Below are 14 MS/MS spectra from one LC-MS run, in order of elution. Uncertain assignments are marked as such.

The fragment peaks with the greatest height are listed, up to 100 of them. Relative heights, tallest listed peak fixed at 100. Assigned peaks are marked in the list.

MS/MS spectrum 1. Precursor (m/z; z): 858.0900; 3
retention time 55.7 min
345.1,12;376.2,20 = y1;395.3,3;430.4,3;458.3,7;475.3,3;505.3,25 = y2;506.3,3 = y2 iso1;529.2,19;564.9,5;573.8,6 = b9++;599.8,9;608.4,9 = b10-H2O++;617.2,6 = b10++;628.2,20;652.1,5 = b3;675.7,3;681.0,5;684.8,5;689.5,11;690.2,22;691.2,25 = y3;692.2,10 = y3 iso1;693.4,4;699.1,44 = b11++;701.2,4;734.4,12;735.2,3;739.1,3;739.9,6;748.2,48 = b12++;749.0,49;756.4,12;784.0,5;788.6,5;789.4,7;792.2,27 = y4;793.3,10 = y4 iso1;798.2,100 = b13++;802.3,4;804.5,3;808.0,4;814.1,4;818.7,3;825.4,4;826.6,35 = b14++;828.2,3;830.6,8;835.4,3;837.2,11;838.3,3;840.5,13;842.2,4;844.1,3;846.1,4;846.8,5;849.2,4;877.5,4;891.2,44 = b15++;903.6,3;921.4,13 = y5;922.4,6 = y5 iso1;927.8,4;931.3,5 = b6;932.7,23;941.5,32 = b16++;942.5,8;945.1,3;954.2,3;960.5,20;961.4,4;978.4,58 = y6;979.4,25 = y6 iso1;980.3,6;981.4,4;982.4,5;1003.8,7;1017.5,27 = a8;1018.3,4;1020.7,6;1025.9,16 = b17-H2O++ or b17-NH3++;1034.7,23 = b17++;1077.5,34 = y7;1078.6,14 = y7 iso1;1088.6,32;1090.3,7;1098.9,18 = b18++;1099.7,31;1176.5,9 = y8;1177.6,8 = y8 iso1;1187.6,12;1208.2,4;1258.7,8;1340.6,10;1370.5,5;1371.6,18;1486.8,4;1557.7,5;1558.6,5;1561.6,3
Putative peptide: (tmt)-C(cam)FDHAAGGTSYVVGETWEK(tmt) (99%)
Chemical formula: C109[13C]8H172N26[15N]2O35S | Calculated mass: 2571.2470 Da | Residues whose order the peaks leave open: C1-D3, H4-A6, G7-T9

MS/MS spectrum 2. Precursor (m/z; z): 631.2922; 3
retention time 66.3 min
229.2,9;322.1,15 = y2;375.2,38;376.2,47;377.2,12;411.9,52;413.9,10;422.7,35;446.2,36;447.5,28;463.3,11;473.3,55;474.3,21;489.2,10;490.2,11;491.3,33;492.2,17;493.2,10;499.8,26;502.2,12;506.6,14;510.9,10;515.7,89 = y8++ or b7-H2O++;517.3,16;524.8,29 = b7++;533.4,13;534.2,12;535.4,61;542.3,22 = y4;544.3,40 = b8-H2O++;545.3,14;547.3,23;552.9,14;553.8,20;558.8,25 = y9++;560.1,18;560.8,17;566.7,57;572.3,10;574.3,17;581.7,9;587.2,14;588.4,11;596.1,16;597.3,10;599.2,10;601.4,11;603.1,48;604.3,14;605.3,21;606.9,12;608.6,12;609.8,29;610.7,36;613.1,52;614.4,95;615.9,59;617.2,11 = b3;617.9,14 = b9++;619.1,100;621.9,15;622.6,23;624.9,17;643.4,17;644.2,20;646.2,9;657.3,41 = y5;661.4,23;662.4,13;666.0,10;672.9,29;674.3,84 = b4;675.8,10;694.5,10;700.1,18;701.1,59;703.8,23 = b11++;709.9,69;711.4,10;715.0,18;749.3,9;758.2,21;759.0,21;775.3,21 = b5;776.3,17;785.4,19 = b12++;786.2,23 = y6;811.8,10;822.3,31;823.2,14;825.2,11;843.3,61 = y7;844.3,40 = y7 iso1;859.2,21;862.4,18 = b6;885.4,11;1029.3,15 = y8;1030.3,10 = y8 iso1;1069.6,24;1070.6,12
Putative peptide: (tmt)-NSWGTSWGEDGYFR isolated at M+1 (99%)
Chemical formula: C83[13C]4H116N21[15N]O26 | Calculated mass: 1889.8536 Da | Residues whose order the peaks leave open: N1-W3, F13-R14

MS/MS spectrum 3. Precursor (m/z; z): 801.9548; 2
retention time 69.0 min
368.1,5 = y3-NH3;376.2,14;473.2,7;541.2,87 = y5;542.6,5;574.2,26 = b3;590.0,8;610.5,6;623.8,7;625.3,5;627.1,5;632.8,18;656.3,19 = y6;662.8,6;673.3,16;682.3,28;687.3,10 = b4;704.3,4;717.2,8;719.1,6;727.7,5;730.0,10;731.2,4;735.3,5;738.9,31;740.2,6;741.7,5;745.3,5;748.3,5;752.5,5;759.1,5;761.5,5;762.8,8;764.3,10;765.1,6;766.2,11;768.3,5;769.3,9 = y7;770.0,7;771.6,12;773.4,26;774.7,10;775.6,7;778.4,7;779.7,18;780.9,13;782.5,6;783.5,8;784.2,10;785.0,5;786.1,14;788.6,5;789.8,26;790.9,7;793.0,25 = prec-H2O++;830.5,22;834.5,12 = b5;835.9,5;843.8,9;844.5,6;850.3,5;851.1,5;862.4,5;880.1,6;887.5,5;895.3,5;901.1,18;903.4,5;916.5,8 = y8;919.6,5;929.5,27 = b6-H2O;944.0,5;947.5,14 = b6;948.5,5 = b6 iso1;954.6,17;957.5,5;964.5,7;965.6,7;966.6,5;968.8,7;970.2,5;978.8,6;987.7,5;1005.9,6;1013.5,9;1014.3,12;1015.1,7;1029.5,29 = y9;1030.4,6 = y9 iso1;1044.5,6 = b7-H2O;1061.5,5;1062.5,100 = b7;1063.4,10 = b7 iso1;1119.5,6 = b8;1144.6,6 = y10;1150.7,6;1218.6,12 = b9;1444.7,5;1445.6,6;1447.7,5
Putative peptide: (tmt)-TQDLFLN(deam)GVPLR (99%)
Chemical formula: C70[13C]4H120N17[15N]O21 | Calculated mass: 1601.8980 Da | Residues whose order the peaks leave open: T1-Q2, P10-R12

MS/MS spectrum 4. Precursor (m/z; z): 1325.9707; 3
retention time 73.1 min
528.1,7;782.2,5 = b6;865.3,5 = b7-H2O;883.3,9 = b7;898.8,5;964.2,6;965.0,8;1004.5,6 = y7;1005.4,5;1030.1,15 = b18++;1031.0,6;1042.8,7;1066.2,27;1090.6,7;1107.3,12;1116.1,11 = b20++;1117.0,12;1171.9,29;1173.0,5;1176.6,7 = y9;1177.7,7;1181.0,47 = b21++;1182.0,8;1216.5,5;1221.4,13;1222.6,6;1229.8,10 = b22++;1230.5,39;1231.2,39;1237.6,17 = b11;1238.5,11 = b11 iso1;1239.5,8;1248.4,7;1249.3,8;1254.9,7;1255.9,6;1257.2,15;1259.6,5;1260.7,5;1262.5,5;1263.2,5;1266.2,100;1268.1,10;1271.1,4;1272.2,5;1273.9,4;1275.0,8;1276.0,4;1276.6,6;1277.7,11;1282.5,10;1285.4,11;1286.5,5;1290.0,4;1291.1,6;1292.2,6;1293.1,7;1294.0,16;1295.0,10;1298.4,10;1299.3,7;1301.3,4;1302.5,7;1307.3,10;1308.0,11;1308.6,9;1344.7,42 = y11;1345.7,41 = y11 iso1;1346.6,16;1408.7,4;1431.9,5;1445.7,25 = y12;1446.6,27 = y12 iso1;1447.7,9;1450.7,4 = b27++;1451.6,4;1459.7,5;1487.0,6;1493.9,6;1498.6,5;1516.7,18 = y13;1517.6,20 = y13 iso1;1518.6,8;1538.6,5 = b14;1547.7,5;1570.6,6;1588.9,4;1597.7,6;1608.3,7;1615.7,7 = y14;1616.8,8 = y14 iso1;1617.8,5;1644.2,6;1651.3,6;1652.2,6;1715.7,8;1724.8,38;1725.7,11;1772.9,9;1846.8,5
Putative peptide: (tmt)-GADHTATPAADGEDEEMMATEVATPATAELTDLGK(tmt) isolated at M+1 (99%)
Chemical formula: C160[13C]8H270N40[15N]2O64S2 | Calculated mass: 3973.8815 Da | Residues whose order the peaks leave open: G1-A6, P8-D11, G12-D14, E15-M18, A19-T20, P25-A26, E29-K35

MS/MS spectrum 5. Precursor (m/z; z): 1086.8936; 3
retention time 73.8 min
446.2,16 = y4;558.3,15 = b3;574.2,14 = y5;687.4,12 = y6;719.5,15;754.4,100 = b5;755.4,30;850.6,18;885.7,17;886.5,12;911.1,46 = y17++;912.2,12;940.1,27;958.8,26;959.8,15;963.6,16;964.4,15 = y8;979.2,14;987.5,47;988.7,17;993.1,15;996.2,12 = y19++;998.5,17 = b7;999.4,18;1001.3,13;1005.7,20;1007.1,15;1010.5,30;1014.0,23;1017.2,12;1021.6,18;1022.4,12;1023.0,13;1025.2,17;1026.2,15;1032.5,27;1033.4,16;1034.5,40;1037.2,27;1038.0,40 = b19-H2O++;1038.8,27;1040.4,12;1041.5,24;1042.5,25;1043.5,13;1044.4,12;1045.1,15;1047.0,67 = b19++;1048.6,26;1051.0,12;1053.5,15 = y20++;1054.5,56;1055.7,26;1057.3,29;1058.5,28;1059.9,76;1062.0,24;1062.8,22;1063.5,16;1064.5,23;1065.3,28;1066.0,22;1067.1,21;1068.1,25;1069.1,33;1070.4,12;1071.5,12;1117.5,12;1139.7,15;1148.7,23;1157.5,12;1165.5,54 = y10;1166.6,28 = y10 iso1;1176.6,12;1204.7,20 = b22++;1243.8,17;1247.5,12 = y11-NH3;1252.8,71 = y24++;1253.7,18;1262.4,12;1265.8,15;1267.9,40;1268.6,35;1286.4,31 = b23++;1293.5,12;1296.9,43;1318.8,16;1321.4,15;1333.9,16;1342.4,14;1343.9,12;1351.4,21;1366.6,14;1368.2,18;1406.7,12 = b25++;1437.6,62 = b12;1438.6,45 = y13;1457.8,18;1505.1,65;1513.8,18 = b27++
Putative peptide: (tmt)-TVQPVPM(ox)GPDGLPVDASSVSNNYIQTLGR isolated at M+1 (65%) or (tmt)-TVQPVP(ox)MGPDGLPVDASSVSNNYIQTLGR isolated at M+1 (30%) or (tmt)-TVQPVPMGP(ox)DGLPVDASSVSNNYIQTLGR isolated at M+1 (5%)

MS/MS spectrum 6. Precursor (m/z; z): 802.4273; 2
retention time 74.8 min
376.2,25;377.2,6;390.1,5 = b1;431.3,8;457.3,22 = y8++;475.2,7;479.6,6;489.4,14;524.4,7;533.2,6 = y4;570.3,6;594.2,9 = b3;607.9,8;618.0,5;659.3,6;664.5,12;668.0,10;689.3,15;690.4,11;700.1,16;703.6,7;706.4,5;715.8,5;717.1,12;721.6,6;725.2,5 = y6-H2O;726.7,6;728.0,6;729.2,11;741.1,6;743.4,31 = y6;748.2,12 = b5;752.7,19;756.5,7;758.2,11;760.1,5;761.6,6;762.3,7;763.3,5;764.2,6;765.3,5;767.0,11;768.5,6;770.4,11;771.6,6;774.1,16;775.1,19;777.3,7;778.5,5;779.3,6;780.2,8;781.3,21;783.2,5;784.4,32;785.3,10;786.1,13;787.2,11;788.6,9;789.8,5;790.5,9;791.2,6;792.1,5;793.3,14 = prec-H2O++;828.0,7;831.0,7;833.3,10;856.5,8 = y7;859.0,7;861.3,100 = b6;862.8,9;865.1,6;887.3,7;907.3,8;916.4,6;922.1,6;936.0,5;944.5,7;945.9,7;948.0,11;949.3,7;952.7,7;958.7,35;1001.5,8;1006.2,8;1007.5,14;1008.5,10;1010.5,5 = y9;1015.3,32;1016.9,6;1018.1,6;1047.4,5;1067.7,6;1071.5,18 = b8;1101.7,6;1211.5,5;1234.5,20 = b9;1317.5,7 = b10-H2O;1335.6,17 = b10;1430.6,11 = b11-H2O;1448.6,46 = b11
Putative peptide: (tmt)-C(cam)FGPGLPLYTLH (99%)
Chemical formula: C73[13C]4H115N16[15N]O18S | Calculated mass: 1602.8431 Da | Termini: one end was not made by the enzyme | Residues whose order the peaks leave open: F2-G3, P7-L8

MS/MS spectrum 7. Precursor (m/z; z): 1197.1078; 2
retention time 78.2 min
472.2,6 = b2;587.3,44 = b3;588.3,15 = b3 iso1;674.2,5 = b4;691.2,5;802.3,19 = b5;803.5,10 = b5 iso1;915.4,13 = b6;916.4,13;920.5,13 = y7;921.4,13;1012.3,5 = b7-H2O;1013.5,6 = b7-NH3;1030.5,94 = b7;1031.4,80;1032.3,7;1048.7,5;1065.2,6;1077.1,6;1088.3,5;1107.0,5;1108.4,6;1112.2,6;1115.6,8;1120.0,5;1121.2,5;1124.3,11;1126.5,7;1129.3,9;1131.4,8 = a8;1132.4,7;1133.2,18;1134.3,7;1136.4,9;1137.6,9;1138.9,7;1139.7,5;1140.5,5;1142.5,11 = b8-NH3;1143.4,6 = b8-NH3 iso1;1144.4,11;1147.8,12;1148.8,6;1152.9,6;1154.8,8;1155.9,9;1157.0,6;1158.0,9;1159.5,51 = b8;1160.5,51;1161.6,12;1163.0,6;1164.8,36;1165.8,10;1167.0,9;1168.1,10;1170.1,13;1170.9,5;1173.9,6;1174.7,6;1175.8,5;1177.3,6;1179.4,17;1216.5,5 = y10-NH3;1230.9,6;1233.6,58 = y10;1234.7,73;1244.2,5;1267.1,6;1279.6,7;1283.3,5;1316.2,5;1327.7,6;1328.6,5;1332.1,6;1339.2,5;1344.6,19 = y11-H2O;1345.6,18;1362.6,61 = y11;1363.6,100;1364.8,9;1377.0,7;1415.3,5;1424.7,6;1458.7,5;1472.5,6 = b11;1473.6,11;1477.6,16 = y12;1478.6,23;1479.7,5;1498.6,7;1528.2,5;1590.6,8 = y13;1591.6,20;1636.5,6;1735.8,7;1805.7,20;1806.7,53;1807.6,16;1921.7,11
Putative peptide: (tmt)-ELDSQLDEPSEYVQILER isolated at M+1 (98%)
Chemical formula: C101[13C]4H167N24[15N]O38 | Calculated mass: 2391.2008 Da | Residues whose order the peaks leave open: E1-L2, P9-E11, Y12-R18

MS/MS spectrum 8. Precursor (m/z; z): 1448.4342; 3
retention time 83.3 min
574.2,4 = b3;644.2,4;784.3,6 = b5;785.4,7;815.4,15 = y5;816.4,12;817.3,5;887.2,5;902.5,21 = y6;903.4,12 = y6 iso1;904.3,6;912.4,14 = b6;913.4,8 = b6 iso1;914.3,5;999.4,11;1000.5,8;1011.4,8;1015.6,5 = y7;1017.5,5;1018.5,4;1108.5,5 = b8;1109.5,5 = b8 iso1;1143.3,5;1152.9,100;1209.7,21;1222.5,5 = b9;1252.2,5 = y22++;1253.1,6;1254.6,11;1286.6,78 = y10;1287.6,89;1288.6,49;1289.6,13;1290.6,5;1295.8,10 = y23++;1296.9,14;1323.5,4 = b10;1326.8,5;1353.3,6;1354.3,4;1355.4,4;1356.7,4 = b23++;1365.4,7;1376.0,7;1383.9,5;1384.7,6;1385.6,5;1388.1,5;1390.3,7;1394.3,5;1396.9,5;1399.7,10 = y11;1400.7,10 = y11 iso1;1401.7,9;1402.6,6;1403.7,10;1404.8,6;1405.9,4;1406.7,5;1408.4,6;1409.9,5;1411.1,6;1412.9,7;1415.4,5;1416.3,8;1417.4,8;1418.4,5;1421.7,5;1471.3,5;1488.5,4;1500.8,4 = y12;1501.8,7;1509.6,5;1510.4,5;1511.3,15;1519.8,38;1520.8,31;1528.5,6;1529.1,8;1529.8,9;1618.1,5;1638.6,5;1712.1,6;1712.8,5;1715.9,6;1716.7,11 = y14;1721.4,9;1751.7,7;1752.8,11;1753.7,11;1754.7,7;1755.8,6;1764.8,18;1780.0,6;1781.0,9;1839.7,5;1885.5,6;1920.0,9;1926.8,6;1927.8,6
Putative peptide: (tmt)-QSEPIQPVNTWEISSLPSTTVTSETLPSSLSPNVEK(tmt) isolated at M+2 (80%) or (tmt)-QSEPIQPVNTWEISSLPSTTVTSETLPSSLSPN(deam)VEK(tmt) isolated at M+1 (5%) or something else (15%)
Protein: Disks large homolog 1 (DLG1, A0A0B8RT03)

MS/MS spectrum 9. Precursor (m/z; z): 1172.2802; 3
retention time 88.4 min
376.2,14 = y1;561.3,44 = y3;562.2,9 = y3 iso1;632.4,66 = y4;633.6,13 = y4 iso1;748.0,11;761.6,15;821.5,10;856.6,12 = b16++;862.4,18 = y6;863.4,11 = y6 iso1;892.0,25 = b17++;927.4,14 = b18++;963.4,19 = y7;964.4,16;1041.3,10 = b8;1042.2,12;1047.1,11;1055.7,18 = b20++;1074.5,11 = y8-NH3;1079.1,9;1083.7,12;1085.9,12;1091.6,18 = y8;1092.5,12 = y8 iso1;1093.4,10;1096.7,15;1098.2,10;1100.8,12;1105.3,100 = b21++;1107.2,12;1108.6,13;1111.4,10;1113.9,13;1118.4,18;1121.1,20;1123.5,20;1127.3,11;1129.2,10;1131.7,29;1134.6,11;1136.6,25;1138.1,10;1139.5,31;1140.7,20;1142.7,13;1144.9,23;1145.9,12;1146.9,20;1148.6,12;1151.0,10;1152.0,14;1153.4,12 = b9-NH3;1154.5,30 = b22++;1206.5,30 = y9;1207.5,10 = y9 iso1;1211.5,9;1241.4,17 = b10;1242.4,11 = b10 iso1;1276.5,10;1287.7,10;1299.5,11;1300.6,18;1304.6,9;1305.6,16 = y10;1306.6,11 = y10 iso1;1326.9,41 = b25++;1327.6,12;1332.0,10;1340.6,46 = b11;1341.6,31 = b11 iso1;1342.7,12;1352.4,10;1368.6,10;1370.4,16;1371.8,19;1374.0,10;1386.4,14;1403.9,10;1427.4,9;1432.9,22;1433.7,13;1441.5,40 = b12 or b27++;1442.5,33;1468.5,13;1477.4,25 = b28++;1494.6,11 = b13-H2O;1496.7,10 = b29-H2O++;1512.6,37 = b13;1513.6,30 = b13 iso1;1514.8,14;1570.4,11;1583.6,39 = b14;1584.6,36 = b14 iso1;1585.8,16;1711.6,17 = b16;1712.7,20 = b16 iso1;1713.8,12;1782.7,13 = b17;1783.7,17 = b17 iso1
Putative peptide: (tmt)-QQVEGAAQEAVTAAGAAAQQVVDQTTEAGQK(tmt) isolated at M+1 (98%)
Chemical formula: C141[13C]8H247N41[15N]2O54 | Calculated mass: 3512.8113 Da | Protein: Adiposis regulatory factor (ADIRF, A0A8D1K8D8) | Residues whose order the peaks leave open: Q1-Q8, E9-A10, T12-A13, G15-A16, T26-E27, G29-Q30

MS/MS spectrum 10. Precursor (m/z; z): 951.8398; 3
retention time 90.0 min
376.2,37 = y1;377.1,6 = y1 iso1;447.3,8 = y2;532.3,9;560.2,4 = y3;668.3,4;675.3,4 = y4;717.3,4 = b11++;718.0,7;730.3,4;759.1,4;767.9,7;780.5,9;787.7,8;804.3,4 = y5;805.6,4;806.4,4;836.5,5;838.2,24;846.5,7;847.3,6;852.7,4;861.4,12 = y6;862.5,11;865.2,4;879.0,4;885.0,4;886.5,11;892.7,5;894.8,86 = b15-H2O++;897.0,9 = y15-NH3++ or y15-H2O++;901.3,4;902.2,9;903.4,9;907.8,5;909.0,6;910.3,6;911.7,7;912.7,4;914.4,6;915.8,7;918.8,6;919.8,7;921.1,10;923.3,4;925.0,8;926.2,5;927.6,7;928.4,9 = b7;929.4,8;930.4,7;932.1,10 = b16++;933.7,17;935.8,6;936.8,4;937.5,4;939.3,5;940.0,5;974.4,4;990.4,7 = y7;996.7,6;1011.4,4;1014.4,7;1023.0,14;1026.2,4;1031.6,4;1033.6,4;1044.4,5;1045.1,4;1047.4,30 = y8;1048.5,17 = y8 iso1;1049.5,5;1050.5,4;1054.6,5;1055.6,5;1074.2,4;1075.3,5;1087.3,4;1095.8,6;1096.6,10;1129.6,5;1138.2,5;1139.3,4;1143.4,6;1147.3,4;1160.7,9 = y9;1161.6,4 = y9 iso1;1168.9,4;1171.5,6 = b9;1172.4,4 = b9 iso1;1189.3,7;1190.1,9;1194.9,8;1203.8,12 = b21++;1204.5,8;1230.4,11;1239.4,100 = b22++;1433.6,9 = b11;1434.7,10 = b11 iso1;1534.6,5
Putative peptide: (tmt)-AEISNAIDQYVTGTIGEGEDLAK(tmt) isolated at M+1 (99%)
Chemical formula: C118[13C]8H204N28[15N]2O44 | Calculated mass: 2851.4857 Da | Residues whose order the peaks leave open: A1-I7, D8-Q9, Y10-V11, T12-T14

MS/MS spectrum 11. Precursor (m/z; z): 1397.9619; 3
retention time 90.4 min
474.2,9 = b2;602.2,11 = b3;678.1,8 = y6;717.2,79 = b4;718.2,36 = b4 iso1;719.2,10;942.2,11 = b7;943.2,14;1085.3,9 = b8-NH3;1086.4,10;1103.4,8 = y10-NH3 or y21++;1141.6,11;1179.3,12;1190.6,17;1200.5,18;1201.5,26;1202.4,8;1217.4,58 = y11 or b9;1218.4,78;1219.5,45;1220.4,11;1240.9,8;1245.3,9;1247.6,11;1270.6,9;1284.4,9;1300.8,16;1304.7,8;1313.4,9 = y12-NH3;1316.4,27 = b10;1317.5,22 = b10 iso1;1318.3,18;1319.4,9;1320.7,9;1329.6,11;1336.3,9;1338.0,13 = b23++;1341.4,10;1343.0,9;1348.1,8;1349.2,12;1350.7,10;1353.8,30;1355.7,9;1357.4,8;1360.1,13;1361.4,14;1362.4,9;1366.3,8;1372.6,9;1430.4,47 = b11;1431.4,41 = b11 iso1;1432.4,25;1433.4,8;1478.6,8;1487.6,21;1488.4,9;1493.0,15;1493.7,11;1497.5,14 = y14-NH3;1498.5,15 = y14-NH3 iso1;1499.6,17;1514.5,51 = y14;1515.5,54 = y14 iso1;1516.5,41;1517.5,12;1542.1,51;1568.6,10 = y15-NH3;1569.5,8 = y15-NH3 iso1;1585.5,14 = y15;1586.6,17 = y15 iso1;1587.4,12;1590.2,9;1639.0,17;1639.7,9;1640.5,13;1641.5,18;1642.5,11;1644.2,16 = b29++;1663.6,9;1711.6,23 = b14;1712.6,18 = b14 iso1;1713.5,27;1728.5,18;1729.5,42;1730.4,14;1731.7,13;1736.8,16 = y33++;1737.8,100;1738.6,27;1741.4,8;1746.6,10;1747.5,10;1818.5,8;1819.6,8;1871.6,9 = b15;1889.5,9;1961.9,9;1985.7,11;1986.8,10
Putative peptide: (tmt)-EDQDPGAC(cam)DVNPLAC(cam)LSETAAC(cam)APSLPAFSHGGFFHN isolated at M+3 (65%) or (tmt)-EDQDPGAC(cam)DVNPLAC(cam)LSETAAC(cam)APSLPAFSHGGFFHN(deam) isolated at M+2 (25%)

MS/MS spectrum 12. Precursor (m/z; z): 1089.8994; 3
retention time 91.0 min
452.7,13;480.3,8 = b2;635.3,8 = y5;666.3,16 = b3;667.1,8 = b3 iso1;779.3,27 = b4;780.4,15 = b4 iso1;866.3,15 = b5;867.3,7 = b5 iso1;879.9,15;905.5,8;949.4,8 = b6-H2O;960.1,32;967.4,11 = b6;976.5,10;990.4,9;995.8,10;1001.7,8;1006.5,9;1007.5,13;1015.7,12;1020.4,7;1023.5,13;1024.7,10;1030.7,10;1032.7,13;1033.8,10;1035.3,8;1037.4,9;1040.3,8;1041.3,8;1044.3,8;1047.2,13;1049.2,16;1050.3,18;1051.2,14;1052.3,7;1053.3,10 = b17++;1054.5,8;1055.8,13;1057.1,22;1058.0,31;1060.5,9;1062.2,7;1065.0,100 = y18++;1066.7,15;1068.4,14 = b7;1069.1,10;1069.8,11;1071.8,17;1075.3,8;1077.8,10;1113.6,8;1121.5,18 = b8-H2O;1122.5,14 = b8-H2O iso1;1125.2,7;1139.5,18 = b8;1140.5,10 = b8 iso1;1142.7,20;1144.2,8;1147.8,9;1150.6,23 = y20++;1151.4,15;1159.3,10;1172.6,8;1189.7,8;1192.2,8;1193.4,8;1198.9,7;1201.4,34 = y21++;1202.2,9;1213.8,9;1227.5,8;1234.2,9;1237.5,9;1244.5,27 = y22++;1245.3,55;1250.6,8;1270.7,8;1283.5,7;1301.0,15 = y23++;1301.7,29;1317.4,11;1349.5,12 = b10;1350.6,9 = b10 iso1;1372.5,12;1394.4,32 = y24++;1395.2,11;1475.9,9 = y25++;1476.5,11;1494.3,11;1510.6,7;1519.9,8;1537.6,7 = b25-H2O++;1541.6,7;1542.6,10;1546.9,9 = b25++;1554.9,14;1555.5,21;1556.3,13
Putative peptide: (tmt)-SYWLSTTAPLPMMPVAEEEIRPYISR isolated at M+1 (99%)
Chemical formula: C146[13C]4H233N34[15N]O42S2 | Calculated mass: 3265.6718 Da | Residues whose order the peaks leave open: P9-L10, P11-E17, E18-R21, P22-S25

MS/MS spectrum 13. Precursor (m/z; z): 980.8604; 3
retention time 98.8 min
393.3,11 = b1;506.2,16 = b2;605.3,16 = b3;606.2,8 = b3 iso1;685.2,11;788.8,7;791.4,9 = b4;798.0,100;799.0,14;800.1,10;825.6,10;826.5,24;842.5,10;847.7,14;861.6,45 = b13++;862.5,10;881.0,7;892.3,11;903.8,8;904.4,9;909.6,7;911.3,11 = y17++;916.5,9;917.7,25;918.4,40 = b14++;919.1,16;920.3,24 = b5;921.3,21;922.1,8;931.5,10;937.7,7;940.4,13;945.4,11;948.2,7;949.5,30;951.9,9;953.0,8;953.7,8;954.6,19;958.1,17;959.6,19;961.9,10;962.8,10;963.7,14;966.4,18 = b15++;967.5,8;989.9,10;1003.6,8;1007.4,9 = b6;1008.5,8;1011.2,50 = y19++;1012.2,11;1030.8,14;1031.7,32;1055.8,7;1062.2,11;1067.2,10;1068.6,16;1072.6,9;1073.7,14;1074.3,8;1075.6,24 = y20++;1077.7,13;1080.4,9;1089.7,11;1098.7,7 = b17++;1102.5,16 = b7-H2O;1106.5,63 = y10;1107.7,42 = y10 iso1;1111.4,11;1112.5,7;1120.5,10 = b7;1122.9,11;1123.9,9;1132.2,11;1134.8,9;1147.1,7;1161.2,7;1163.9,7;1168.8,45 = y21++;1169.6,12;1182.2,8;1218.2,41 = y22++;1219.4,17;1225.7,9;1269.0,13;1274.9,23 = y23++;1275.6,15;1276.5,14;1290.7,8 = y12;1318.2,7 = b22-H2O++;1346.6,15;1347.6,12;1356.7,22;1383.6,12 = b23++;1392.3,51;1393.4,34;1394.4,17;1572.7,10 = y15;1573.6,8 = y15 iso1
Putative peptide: (tmt)-YLVWESLPEPGQAIPTYAVTSVLR with a sodium ion in place of a proton (+21.982 Da) (unlocalised) (90%)

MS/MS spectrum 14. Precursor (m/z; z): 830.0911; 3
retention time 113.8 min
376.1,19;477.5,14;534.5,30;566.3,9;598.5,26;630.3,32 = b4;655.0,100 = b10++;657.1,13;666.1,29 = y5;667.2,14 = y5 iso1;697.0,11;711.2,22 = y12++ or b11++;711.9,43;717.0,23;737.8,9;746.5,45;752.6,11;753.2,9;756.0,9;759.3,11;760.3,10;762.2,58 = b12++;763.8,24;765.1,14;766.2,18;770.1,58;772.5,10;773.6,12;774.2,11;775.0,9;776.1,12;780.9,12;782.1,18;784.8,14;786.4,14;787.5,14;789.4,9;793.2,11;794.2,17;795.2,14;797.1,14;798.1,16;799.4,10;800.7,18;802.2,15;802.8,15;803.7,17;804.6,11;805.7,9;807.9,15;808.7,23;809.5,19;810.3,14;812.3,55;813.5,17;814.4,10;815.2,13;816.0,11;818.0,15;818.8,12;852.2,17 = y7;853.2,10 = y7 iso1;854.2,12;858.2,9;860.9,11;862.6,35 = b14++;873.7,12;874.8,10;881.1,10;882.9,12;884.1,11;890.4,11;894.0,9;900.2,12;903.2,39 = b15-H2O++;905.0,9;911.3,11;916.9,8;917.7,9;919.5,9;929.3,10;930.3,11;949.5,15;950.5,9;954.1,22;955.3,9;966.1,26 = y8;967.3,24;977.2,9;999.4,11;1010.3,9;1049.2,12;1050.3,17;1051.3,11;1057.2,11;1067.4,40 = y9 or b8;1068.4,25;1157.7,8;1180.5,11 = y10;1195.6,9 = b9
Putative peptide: (tmt)-DDAVPNLIQLITNSVEM(ox)HAY (98%)
Chemical formula: C106[13C]4H175N26[15N]O36S | Calculated mass: 2487.2518 Da | Termini: one end was not made by the enzyme | Residues whose order the peaks leave open: D1-V4, P5-Q9, I11-T12, E16-Y20

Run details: Species sampled: Sus scrofa domesticus. The study compares lung proteomes of control pigs and pigs that breathed hydrogen sulfide, using this as a test case for MS2, SPS-MS3 and real-time-search MS3 acquisition of TMT-labelled peptides. All conditions are pooled in one TMT 11-plex, so each run holds a mix of control and H2S samples and differs only in acquisition method. Sample conditions: material: lung tissue; tmt mix: control and hydrogen sulfide inhalation lung samples; fraction: fraction 4. The peptides come from proteins digested with trypsin. The peptide ions were fragmented by CID; the mass spectrometer was Orbitrap Fusion Lumos. Fragments were measured at unit resolution, so match them within 0.5 m/z.